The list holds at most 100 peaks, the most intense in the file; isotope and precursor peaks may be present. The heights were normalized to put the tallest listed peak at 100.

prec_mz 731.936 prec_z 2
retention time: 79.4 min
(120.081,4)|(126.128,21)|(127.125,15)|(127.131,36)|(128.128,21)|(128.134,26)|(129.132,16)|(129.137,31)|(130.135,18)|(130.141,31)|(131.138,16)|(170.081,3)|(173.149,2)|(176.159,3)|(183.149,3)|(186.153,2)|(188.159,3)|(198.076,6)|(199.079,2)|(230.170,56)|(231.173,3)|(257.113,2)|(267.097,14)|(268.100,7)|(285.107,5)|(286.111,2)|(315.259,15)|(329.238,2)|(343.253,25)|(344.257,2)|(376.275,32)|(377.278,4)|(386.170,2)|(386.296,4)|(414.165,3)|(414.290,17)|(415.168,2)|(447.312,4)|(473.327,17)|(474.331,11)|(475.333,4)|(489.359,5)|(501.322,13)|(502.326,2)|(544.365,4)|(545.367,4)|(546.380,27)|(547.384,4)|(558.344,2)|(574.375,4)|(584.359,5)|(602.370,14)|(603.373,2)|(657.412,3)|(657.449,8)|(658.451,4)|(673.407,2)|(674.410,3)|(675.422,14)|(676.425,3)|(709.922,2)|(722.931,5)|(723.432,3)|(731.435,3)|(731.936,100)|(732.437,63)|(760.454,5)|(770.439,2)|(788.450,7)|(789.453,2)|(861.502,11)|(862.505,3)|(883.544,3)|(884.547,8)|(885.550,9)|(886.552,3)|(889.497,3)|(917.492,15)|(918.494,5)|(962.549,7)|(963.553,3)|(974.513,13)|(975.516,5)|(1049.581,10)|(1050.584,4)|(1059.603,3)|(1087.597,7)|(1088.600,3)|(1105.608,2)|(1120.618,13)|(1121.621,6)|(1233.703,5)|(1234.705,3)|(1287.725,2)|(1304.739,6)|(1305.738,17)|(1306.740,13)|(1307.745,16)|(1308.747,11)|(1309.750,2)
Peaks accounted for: 376.275 -> y1 +K[+229.1629], 489.359 -> y2 +I, 546.380 -> y3 +G, 675.422 -> y4 +E, 861.502 -> y5 +W, 962.549 -> y6 +T, 1049.581 -> y7 +S, 1120.618 -> y8 +A, 343.253 -> b1 +[+229.1629]-L, 414.290 -> b2 +A, 501.322 -> b3 +S, 602.370 -> b4 +T, 788.450 -> b5 +W, 917.492 -> b6 +E, 974.513 -> b7 +G, 1087.597 -> b8 +I, 657.412 -> y4-H2O, 584.359 -> b4-H2O, 770.439 -> b5-H2O, 315.259 -> a1, 386.296 -> a2, 473.327 -> a3, 574.375 -> a4, 760.454 -> a5, 889.497 -> a6, 1059.603 -> a8, 722.931 -> prec-H2O++, 731.936 -> prec++, 230.170 -> tag ion, 126.128 -> reporter, 127.125 -> reporter, 127.131 -> reporter, 128.128 -> reporter, 128.134 -> reporter, 129.132 -> reporter, 129.137 -> reporter, 130.135 -> reporter, 130.141 -> reporter, 131.138 -> reporter, 231.173 -> tag ion 13C, 344.257 -> b1 13C, 377.278 -> y1 13C, 502.326 -> b3 13C, 547.384 -> y3 13C, 603.373 -> b4 13C, 676.425 -> y4 13C, 723.432 -> prec-H2O++ 13C, 732.437 -> prec++ 13C, 789.453 -> b5 13C, 862.505 -> y5 13C, 918.494 -> b6 13C, 963.553 -> y6 13C, 975.516 -> b7 13C, 1050.584 -> y7 13C, 1088.600 -> b8 13C, 1121.621 -> y8 13C
Proposed peptide: [+229.1629]-LASTWEGIK[+229.1629] [almost certain]
Modified residues: a TMT 6/10/11-plex tag on the N-terminus and a TMT 6/10/11-plex tag on K9 | Calculated mass: 1461.8597 Da | Matched intensity: 78% | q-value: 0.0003 | Source protein: Probable transaldolase (Taldo, Q9W1G0) | Position in protein: 143-151 | Neutral mass: 1461.857 Da | Residues the ladder does not order: none

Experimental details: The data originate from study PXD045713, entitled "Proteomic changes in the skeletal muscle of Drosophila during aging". Material from Drosophila melanogaster was analysed. Sample conditions: run type: fraction series; strain: w1118; material: thorax (skeletal muscle), male; mixed conditions: age 1 week and 8 weeks; fraction: 4. The peptides result from digestion with trypsin. MS2 spectra: HCD, acquired on Orbitrap Fusion.